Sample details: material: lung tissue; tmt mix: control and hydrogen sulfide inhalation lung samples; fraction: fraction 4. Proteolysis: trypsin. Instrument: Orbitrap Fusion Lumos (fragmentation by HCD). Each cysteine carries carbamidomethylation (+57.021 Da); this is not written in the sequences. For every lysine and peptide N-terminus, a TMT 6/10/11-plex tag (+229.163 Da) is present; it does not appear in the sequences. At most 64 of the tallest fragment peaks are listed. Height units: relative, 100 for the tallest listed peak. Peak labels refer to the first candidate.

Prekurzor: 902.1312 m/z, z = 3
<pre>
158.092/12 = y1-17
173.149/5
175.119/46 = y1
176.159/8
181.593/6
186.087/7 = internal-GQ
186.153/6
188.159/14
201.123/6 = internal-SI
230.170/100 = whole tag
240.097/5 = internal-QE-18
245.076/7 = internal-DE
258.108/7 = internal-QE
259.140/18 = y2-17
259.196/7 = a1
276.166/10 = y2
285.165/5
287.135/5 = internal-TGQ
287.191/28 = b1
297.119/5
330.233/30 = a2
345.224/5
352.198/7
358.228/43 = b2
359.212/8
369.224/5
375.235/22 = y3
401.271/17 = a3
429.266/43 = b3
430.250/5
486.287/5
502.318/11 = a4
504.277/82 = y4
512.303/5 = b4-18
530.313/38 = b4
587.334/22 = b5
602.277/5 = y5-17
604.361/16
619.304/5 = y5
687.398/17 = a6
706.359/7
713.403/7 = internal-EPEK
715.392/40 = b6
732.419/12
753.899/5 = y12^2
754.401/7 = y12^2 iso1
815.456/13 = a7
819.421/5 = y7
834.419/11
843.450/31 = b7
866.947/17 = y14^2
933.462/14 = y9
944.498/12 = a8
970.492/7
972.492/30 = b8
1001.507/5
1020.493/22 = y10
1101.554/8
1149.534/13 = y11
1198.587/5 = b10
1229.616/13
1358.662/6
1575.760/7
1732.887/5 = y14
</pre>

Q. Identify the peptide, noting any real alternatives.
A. GAATGQQEPEKESGGSIDEVTR - 0.99